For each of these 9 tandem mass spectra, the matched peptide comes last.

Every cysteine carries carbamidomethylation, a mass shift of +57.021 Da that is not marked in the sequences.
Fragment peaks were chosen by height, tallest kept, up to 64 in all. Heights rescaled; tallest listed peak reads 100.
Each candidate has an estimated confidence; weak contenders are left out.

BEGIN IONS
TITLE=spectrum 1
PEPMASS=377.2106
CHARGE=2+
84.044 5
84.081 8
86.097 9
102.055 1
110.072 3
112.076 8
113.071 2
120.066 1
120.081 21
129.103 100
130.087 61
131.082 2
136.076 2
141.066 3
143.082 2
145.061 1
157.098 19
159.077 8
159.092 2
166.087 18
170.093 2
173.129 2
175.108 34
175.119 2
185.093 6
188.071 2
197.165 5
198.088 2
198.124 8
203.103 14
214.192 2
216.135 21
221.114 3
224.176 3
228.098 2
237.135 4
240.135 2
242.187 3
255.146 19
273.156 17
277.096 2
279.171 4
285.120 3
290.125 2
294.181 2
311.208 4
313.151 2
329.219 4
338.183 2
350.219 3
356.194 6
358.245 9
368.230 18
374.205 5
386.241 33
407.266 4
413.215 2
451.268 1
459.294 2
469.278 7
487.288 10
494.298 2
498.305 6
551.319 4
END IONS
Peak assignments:
| m/z | ion |
|---|---|
| 166.09 | y1 +F |
| 279.17 | y2 +I |
| 407.27 | y3 +K |
| 494.30 | y4 +S |
| 551.32 | y5 +G |
| 203.10 | b2 +TT |
| 185.09 | b2-H2O |
| 175.11 | a2 |
| 255.15 | int(GSK-H2O) |
| 273.16 | int(GSK) |
| 311.21 | int(SKI-H2O) |
| 329.22 | int(SKI) |
| 374.21 | int(TGSK) |
| 386.24 | int(GSKI) |
| 84.08 | immonium K-NH3 |
| 86.10 | immonium L/I |
| 120.08 | immonium F |
Proposed sequence: TTGSKIF, 90%
Modified residues: none | Precursor error: -0.3 ppm | Share of listed intensity explained: 37% | Measured neutral mass: 752.407 Da

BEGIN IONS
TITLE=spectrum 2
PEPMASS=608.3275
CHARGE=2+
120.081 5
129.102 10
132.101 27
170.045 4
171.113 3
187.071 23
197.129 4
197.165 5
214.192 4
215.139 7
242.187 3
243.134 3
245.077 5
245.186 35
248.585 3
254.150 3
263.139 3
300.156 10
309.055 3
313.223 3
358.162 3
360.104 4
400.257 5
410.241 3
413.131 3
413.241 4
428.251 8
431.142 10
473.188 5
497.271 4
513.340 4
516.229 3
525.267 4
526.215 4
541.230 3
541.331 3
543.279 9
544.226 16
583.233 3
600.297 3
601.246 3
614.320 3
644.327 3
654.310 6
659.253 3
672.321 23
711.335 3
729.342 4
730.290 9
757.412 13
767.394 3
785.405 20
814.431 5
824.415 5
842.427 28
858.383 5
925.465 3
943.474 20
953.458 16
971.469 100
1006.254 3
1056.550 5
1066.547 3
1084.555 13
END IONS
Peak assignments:
| m/z | ion |
|---|---|
| 132.10 | y1 +L |
| 245.19 | y2 +L |
| 242.19 | b2 +KI |
| 313.22 | b3 +A |
| 428.25 | b4 +D |
| 543.28 | b5 +D |
| 672.32 | b6 +E |
| 785.41 | b7 +L |
| 842.43 | b8 +G |
| 971.47 | b9 +E |
| 1084.56 | b10 +L |
| 413.24 | y4-H2O |
| 410.24 | b4-H2O |
| 525.27 | b5-H2O |
| 263.14 | b5-H2O 2+ |
| 654.31 | b6-H2O |
| 767.39 | b7-H2O |
| 824.42 | b8-H2O |
| 953.46 | b9-H2O |
| 1066.55 | b10-H2O |
| 214.19 | a2 |
| 400.26 | a4 |
| 644.33 | a6 |
| 757.41 | a7 |
| 814.43 | a8 |
| 943.47 | a9 |
| 171.11 | int(LG) |
| 187.07 | int(AD) |
| 215.14 | int(EL-CO) |
| 243.13 | int(EL) |
| 245.08 | int(DE) |
| 300.16 | int(IAD) |
| 358.16 | int(DEL) |
| 360.10 | int(DDE) |
| 431.14 | int(ADDE) |
| 473.19 | int(DDEL) |
Proposed sequence: KIADDELGELL, 99%
Modified residues: none | Precursor error: +0.8 ppm | Share of listed intensity explained: 78% | Measured neutral mass: 1214.640 Da

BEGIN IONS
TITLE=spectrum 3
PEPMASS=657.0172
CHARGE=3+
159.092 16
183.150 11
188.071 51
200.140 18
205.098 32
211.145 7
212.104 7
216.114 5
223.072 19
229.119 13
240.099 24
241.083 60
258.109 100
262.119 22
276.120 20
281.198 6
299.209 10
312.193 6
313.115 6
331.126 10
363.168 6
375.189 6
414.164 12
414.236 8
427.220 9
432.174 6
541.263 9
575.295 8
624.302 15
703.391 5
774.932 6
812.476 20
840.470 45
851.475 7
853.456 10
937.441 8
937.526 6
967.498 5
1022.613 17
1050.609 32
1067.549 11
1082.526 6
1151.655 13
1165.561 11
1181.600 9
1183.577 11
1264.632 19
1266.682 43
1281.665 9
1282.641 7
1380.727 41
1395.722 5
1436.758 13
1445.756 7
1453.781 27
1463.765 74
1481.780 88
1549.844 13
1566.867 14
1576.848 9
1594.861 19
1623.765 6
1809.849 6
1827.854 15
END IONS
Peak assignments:
| m/z | ion |
|---|---|
| 276.12 | y2 +EQ |
| 375.19 | y3 +V |
| 200.14 | b2 +AK |
| 299.21 | b3 +V |
| 414.24 | b4 +D |
| 840.47 | b8 |
| 937.53 | b9 +P |
| 1050.61 | b10 +I |
| 1151.66 | b11 +T |
| 1266.68 | b12 +D |
| 1380.73 | b13 +N |
| 1481.78 | b14 +T |
| 1594.86 | b15 +I |
| 258.11 | y2-H2O |
| 281.20 | b3-H2O |
| 1463.77 | b14-H2O |
| 1576.85 | b15-H2O |
| 812.48 | a8 |
| 1022.61 | a10 |
| 1453.78 | a14 |
| 1566.87 | a15 |
| 183.15 | int(PI-CO) |
| 211.15 | int(PI) |
| 229.12 | int(VE) |
| 312.19 | int(PIT) |
| 313.12 | int(TDN-H2O) |
| 331.13 | int(TDN) |
| 427.22 | int(PITD) |
| 432.17 | int(TDNT) |
| 541.26 | int(PITDN) |
Proposed sequence: AKVDGNRVPITDNTIVEQ, 99%
Modified residues: none | Precursor error: +1.1 ppm | Share of listed intensity explained: 60% | Measured neutral mass: 1968.030 Da

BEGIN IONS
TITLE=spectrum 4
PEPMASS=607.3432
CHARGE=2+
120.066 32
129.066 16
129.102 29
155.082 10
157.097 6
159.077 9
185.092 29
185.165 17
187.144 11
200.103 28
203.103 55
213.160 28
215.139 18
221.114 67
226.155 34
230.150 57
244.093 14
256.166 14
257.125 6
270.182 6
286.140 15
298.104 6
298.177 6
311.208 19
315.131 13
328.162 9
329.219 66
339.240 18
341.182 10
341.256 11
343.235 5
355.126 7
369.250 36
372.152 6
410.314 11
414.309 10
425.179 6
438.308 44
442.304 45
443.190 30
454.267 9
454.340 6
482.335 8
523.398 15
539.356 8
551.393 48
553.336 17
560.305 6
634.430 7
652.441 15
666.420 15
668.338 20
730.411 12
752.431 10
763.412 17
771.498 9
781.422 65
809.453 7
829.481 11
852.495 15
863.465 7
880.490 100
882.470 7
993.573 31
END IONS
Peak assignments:
| m/z | ion |
|---|---|
| 120.07 | y1 +T |
| 221.11 | y2 +T |
| 771.50 | y7 |
| 129.07 | b2 +AG |
| 200.10 | b3 +A |
| 328.16 | b4 +Q |
| 443.19 | b5 +D |
| 668.34 | b7 +PK |
| 781.42 | b8 +I |
| 880.49 | b9 +V |
| 993.57 | b10 +I |
| 203.10 | y2-H2O |
| 425.18 | b5-H2O |
| 763.41 | b8-H2O |
| 863.47 | b9-NH3 |
| 852.50 | a9 |
| 185.17 | int(IV-CO) |
| 187.14 | int(IT-CO) |
| 213.16 | int(IV) |
| 215.14 | int(IT) |
| 226.16 | int(PK) |
| 244.09 | int(QD) |
| 257.13 | int(GAQ) |
| 315.13 | int(AQD) |
| 339.24 | int(PKI) |
| 341.18 | int(DPK) |
| 341.26 | int(KIV) |
| 372.15 | int(GAQD) |
| 438.31 | int(PKIV) |
| 454.27 | int(DPKI) |
| 454.34 | int(KIVI) |
| 551.39 | int(PKIVI) |
| 652.44 | int(PKIVIT) |
Proposed sequence: AGAQDPKIVITT, 99%
Modified residues: none | Precursor error: +0.4 ppm | Share of listed intensity explained: 62% | Measured neutral mass: 1212.672 Da

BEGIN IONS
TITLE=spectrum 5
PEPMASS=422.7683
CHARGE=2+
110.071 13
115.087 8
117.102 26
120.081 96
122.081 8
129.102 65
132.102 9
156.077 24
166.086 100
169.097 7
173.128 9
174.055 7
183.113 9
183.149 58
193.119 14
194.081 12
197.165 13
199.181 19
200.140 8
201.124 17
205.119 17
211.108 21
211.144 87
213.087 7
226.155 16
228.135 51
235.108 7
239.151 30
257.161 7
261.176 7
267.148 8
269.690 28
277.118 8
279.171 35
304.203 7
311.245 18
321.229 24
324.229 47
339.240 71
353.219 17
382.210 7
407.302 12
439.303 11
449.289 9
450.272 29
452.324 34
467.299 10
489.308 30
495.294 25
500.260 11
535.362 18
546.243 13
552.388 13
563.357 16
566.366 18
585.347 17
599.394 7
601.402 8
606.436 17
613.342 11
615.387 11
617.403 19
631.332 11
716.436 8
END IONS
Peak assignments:
| m/z | ion |
|---|---|
| 166.09 | y1 +F |
| 279.17 | y2 +I |
| 489.31 | y4 +PI |
| 617.40 | y5 +K |
| 228.14 | b2 +VQ |
| 566.37 | b5 +KPI |
| 211.11 | b2-NH3 |
| 200.14 | a2 |
| 324.23 | int(PII) |
| 339.24 | int(KPI) |
| 452.32 | int(KPII) |
| 467.30 | int(QKPI) |
| 120.08 | immonium F |
Proposed sequence: VQKPIIF, 95%
Modified residues: none | Precursor error: +0.3 ppm | Share of listed intensity explained: 39% | Measured neutral mass: 843.522 Da

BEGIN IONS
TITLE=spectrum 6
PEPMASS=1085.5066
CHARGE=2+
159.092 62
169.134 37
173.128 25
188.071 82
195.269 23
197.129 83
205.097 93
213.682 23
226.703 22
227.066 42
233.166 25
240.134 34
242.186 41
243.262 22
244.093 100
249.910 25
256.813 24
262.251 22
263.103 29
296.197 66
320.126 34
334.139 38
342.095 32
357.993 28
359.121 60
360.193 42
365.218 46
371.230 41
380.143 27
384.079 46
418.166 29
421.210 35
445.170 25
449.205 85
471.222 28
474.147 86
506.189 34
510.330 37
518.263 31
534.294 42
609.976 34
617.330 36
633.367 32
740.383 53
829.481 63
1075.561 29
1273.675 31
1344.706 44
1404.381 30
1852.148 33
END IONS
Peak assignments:
| m/z | ion |
|---|---|
| 205.10 | y1 +W |
| 320.13 | y2 +D |
| 242.19 | b2 +IK |
| 371.23 | b3 +E |
| 534.29 | b4 +Y |
| 829.48 | b7 +PVV |
| 1273.68 | b11 |
| 1344.71 | b12 +A |
| 296.20 | int(PVV) |
| 334.14 | int(DAF) |
| 359.12 | int(DQD) |
| 360.19 | int(YPV) |
| 421.21 | int(KEY) |
| 474.15 | int(DQDD) |
| 506.19 | int(FDQD) |
| 518.26 | int(KEYP) |
| 159.09 | immonium W |
Proposed sequence: IKEYPVVSIEDAFDQDDW via the M+1 peak, 90%
Modified residues: none | Share of listed intensity explained: 40% | Measured neutral mass: 2168.999 Da (M+1 peak)

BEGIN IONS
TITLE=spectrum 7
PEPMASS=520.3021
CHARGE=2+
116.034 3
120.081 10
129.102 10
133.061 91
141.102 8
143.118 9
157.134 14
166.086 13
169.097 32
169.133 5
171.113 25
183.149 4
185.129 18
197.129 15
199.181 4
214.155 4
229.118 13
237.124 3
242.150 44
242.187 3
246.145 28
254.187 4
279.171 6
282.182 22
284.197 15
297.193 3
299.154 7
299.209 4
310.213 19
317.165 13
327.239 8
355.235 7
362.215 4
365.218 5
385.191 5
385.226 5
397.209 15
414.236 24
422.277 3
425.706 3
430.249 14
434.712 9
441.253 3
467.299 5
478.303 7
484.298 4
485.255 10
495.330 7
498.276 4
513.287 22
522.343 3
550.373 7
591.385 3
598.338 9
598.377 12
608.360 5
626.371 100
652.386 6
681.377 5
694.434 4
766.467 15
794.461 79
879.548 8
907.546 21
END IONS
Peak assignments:
| m/z | ion |
|---|---|
| 133.06 | y1 +N |
| 246.15 | y2 +L |
| 414.24 | y4 +PA |
| 317.17 | b3 +KGM |
| 513.29 | b5 +PV |
| 626.37 | b6 +L |
| 362.22 | b7 2+ +P |
| 794.46 | b8 +A |
| 907.55 | b9 +L |
| 116.03 | y1-NH3 |
| 229.12 | y2-NH3 |
| 397.21 | y4-NH3 |
| 169.10 | b2-NH3 |
| 299.15 | b3-H2O |
| 608.36 | b6-H2O |
| 598.38 | a6 |
| 766.47 | a8 |
| 879.55 | a9 |
| 157.13 | int(AL-CO) |
| 169.13 | int(PV-CO) |
| 185.13 | int(AL) |
| 197.13 | int(PV) |
| 282.18 | int(LPA) |
| 310.21 | int(PVL) |
| 385.19 | int(GMPV) |
| 441.25 | int(MPVL) |
| 478.30 | int(PVLPA) |
| 591.39 | int(PVLPAL) |
Proposed sequence: KGMPVLPALN, 99%
Modified residues: none | Precursor error: +0.1 ppm | Share of listed intensity explained: 68% | Measured neutral mass: 1038.590 Da

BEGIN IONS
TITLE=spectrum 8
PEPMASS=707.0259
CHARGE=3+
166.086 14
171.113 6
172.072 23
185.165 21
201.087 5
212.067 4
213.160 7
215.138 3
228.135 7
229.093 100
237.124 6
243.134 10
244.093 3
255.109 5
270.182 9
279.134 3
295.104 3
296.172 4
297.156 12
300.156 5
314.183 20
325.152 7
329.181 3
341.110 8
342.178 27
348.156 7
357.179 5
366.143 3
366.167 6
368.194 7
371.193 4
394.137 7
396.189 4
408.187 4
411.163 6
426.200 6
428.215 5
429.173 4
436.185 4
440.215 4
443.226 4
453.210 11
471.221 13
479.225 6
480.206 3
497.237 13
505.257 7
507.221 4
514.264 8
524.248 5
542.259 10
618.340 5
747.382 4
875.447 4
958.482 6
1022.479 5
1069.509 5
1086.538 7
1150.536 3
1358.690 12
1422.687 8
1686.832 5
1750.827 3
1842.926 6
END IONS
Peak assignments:
| m/z | ion |
|---|---|
| 505.26 | y4 |
| 618.34 | y5 +I |
| 747.38 | y6 +E |
| 875.45 | y7 +Q |
| 1022.48 | y8 +M(+15.99) |
| 1150.54 | y9 +Q |
| 1422.69 | y12 +GSK |
| 1750.83 | y15 +DNV |
| 213.16 | b2 +LV |
| 270.18 | b3 +G |
| 958.48 | y8-CH4SO |
| 1086.54 | y9-CH4SO |
| 1358.69 | y12-CH4SO |
| 1686.83 | y15-CH4SO |
| 1842.93 | y17-CH4SO |
| 185.17 | a2 |
Proposed sequence: LVGVDNVGSKQM(+15.99)QEIRQAM, 90%
Modified residues: oxidation on M12 | Precursor error: -0.1 ppm | Share of listed intensity explained: 21% | Measured neutral mass: 2118.056 Da

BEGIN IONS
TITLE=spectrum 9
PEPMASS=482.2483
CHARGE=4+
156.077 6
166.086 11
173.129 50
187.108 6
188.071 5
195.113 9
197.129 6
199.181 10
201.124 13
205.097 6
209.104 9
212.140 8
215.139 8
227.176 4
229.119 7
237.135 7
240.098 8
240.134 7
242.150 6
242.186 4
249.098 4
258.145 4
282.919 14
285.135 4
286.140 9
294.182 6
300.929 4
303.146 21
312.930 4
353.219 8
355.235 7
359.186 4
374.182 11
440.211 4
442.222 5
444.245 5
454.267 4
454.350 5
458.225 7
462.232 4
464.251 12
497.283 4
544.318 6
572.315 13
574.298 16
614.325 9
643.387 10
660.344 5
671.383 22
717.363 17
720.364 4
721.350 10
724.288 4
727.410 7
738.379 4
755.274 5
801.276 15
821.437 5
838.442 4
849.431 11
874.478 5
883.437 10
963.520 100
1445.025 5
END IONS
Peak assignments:
| m/z | ion |
|---|---|
| 166.09 | y1 +F |
| 303.15 | y2 +H |
| 374.18 | y3 +A |
| 574.30 | y5 +SI |
| 874.48 | y8 +ATK |
| 201.12 | b2 +SI |
| 444.25 | b4 +KD |
| 462.23 | b8 2+ |
| 720.36 | b13 2+ |
| 285.14 | y2-H2O |
| 173.13 | a2 |
| 458.23 | int(KDVD) |
Proposed sequence: SIKDVDQHEATKSIAHF, 99%
Modified residues: none | Precursor error: -0.1 ppm | Share of listed intensity explained: 24% | Measured neutral mass: 1924.964 Da

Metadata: Source species: Caenorhabditis elegans. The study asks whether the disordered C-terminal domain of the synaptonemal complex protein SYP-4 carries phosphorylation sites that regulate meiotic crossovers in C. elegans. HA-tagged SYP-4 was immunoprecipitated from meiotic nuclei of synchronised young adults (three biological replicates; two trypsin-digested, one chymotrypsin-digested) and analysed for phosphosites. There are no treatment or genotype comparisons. For digestion, chymotrypsin was used.